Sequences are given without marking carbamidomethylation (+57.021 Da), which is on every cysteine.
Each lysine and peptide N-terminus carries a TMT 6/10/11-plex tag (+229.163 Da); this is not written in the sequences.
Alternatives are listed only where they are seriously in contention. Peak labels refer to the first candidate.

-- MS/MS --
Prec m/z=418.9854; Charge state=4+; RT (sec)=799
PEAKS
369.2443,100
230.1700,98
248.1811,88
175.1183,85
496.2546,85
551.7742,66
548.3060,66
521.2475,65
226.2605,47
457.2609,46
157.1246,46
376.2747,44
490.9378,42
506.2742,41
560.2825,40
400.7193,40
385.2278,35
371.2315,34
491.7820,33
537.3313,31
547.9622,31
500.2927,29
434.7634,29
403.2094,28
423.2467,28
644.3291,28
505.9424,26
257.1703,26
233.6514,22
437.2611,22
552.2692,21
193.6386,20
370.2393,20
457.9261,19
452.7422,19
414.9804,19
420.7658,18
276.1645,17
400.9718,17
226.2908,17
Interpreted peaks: 175.1183 (y1), 276.1645 (y2), 521.2475 (y5), 403.2094 (y7(2+)), 452.7422 (y8(2+)), 496.2546 (y9(2+)), 560.2825 (y10(2+)), 644.3291 (y12(2+)), 193.6386 (b1(2+)), 385.2278 (b5(2+)), 434.7634 (b6(2+)), 491.7820 (b7(2+)), 551.7742 (y10-NH3(2+)), 233.6514 (b2-NH3(2+)), 537.3313 (b3-NH3), 230.1700 (tag ion)
Sequence: RPAQSVNR[+14.0157]GGMTR
Match confidence: good
Molecular formula: C65[13C]4H122N25[15N]O20S | Monoisotopic mass: 1671.9154 Da | Bonds covered: 9 of 12 | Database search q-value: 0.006 | From protein: THO complex subunit 4 (ALYREF, Q86V81) | Position in protein: 190-202 | Protein's organism: Homo sapiens | Precursor neutral mass: 1671.912 Da

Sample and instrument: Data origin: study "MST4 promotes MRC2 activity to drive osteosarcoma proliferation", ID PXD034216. Organism: Homo sapiens. Sample conditions: strain: SaOS-2; material: osteosarcoma cells; tmt mix: MST4 overexpression and empty vector control, three replicates each. For digestion, trypsin was used. Fragmentation: HCD; instrument: Orbitrap Fusion.